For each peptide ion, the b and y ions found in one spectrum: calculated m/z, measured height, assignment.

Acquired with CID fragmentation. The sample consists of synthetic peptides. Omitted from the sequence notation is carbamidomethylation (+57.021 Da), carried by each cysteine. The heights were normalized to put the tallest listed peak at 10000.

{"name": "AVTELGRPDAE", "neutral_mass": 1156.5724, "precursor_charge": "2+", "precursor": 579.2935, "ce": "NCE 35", "mz": [171.113, 219.098, 272.160, 334.124, 401.203, 412.735, 431.177, 443.717, 470.248, 494.241, 505.767, 514.287, 543.775, 571.309, 587.278, 644.300, 727.410, 757.384, 886.427, 939.489, 987.474, 1010.527], "intensity": [100, 400, 500, 200, 1000, 600, 7100, 100, 300, 4299, 3201, 4199, 600, 1200, 1200, 10000, 9102, 3201, 1000, 500, 1899, 1200], "annotation": ["b2", "y2", "b3", "y3", "b4", "b8^2", "y4", "y8^2", "b9^2", "y9^2", "b10^2", "b5", "y10^2", "b6", "y5", "y6", "b7", "y7", "y8", "b9", "y9", "b10"]}

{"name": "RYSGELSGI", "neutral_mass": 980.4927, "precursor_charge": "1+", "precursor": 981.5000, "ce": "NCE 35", "mz": [320.172, 389.239, 407.204, 464.225, 575.304, 593.268, 662.336, 706.352, 793.384, 825.399, 850.405], "intensity": [600, 600, 500, 1100, 500, 10000, 300, 1200, 1700, 900, 4600], "annotation": ["b2", "y4", "b3", "b4", "y6", "b5", "y7", "b6", "b7", "y8", "b8"]}

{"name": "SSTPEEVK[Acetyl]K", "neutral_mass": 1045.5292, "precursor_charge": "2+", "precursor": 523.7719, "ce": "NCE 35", "mz": [175.071, 276.119, 317.218, 373.172, 386.216, 416.287, 436.740, 480.256, 502.214, 545.329, 631.257, 674.372, 730.325, 771.425, 872.472, 900.431], "intensity": [500, 800, 700, 100, 5698, 600, 8501, 500, 600, 300, 300, 200, 200, 10000, 1500, 1500], "annotation": ["b2", "b3", "y2", "b4", "y6^2", "y3", "y7^2", "y8^2", "b5", "y4", "b6", "y5", "b7", "y6", "y7", "b8"]}

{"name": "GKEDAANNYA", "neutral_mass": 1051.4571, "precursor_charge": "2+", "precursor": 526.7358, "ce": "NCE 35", "mz": [186.124, 253.118, 315.166, 367.161, 400.680, 430.193, 481.204, 482.212, 498.225, 501.230, 552.241, 572.267, 623.278, 686.310, 738.305, 800.353, 867.348, 963.417], "intensity": [600, 1300, 200, 800, 200, 900, 2100, 10000, 100, 2100, 1000, 3401, 600, 1400, 200, 2300, 500, 700], "annotation": ["b2", "y2", "b3", "y3", "b8^2", "b4", "y4", "b9^2", "y9^2", "b5", "y5", "b6", "y6", "b7", "y7", "b8", "y8", "b9"]}

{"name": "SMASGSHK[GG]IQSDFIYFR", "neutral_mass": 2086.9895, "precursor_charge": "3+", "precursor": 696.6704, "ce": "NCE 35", "mz": [219.080, 243.129, 290.117, 322.187, 373.205, 377.149, 430.719, 434.170, 450.703, 485.251, 507.245, 521.202, 538.264, 571.275, 594.806, 598.335, 614.791, 658.261, 672.304, 715.875, 745.403, 784.404, 802.380, 827.920, 856.431, 860.430, 883.912, 900.399, 935.466, 947.462, 957.446, 1013.483, 1075.521, 1141.542, 1188.605], "intensity": [1300, 100, 800, 900, 300, 400, 100, 100, 200, 3999, 2200, 100, 800, 4299, 700, 3701, 1700, 2400, 7402, 600, 5698, 900, 2600, 500, 4099, 2600, 600, 5000, 10000, 6099, 600, 1400, 3301, 200, 400], "annotation": ["b2", "y3^2", "b3", "y2", "y5^2", "b4", "y6^2", "b5", "b8^2", "y3", "b9^2", "b6", "y8^2", "b10^2", "y9^2", "y4", "b11^2", "b7", "b12^2", "y10^2", "y5", "y11^2", "b14^2", "y12^2", "y13^2", "y6", "b15^2", "b8", "y15^2", "y7", "b16^2", "b9", "y8", "b10", "y9"]}

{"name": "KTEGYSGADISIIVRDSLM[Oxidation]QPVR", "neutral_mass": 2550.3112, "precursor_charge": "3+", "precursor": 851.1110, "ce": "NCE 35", "mz": [359.193, 579.277, 665.369, 666.309, 765.427, 794.368, 795.928, 821.969, 879.483, 909.395, 915.001, 943.512, 961.477, 987.028, 1068.560, 1091.046, 1097.070, 1161.592, 1212.115], "intensity": [263, 526, 263, 526, 789, 263, 263, 5264, 789, 1316, 789, 3684, 263, 6577, 2106, 263, 8423, 7632, 10000], "annotation": ["b3", "b5", "y11^2", "b6", "y13^2", "b8", "b15^2", "y14^2", "y15^2", "b9", "y16^2", "y17^2", "y8", "y18^2", "y19^2", "b20^2", "y20^2", "y21^2", "y22^2"]}

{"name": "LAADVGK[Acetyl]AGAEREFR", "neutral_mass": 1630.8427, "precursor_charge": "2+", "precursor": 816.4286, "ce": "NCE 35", "mz": [322.187, 371.193, 451.230, 513.267, 527.282, 581.802, 607.331, 631.336, 688.849, 697.388, 724.368, 759.887, 768.425, 807.411, 864.432, 935.469, 1025.526, 1105.575, 1181.627, 1310.670, 1457.738], "intensity": [1400, 200, 300, 100, 100, 500, 600, 10000, 400, 100, 200, 300, 200, 1801, 100, 200, 100, 200, 300, 1899, 400], "annotation": ["y2", "b4", "y3", "b11^2", "b6", "y10^2", "y4", "y11^2", "y12^2", "b7", "y13^2", "y14^2", "b8", "y6", "y7", "y8", "b11", "y9", "b12", "b13", "b14"]}

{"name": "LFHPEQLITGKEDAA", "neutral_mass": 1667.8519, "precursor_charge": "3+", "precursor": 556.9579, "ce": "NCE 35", "mz": [261.160, 312.661, 346.167, 376.690, 398.219, 402.709, 405.162, 433.232, 459.251, 489.774, 495.271, 523.280, 533.257, 540.298, 568.809, 590.278, 624.314, 632.856, 636.328, 691.326, 697.377, 704.857, 752.373, 754.891, 790.409, 804.410, 865.457, 978.541], "intensity": [700, 200, 2300, 1600, 400, 1000, 100, 3501, 300, 8101, 200, 1100, 2400, 7598, 100, 3701, 400, 500, 200, 9902, 900, 200, 600, 1200, 10000, 900, 3701, 1100], "annotation": ["b2", "b5^2", "y7^2", "b6^2", "b3", "y8^2", "y4", "b7^2", "y9^2", "b8^2", "b4", "y10^2", "y5", "b9^2", "b10^2", "y6", "b5", "b11^2", "y12^2", "y7", "b12^2", "y13^2", "b6", "b13^2", "b14^2", "y8", "b7", "b8"]}

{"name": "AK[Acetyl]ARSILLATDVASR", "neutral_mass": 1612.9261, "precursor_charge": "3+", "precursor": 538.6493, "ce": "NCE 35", "mz": [175.119, 242.150, 262.151, 313.187, 324.669, 333.188, 335.206, 360.188, 391.748, 416.730, 432.257, 448.290, 469.288, 473.272, 483.808, 529.814, 534.332, 547.283, 591.846, 641.380, 648.331, 651.380, 669.404, 676.898, 686.899, 719.368, 720.414, 782.488, 832.452, 895.572, 945.536, 966.609], "intensity": [300, 300, 1899, 100, 600, 3401, 800, 800, 4800, 1400, 3101, 9502, 400, 400, 10000, 800, 100, 4399, 4500, 4299, 7700, 200, 1600, 3799, 700, 4199, 1700, 4600, 1300, 2900, 100, 700], "annotation": ["y1", "b2", "y2", "b3", "y6^2", "y3", "b6^2", "y7^2", "b7^2", "y8^2", "y4", "b8^2", "b4", "y9^2", "b9^2", "y10^2", "b10^2", "y5", "b11^2", "b12^2", "y6", "y12^2", "b6", "b13^2", "y13^2", "y7", "b14^2", "b7", "y8", "b8", "y9", "b9"]}

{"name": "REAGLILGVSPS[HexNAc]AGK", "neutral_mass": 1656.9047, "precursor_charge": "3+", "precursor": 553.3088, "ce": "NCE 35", "mz": [204.134, 377.235, 455.279, 498.795, 662.336, 727.896, 749.368], "intensity": [500, 100, 200, 200, 200, 10000, 100], "annotation": ["y2", "b7^2", "b9^2", "b10^2", "y5", "b13^2", "y6"]}

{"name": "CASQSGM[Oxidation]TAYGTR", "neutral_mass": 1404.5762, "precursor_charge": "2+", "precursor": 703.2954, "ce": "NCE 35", "mz": [232.075, 276.167, 319.107, 333.188, 334.672, 447.166, 480.216, 496.251, 534.198, 544.245, 567.289, 587.761, 591.219, 623.280, 668.336, 738.255, 815.372, 839.302, 872.393, 910.339, 959.425, 1073.403, 1087.484, 1130.424, 1174.516, 1231.472], "intensity": [2200, 500, 2100, 6401, 700, 1600, 100, 9302, 1500, 400, 3201, 3401, 400, 400, 3799, 800, 1400, 800, 7598, 2400, 10000, 3401, 2800, 400, 5400, 700], "annotation": ["b2", "y2", "b3", "y3", "y6^2", "b4", "y9^2", "y4", "b5", "y10^2", "y5", "y11^2", "b6", "y12^2", "y6", "b7", "y7", "b8", "y8", "b9", "y9", "b10", "y10", "b11", "y11", "b12"]}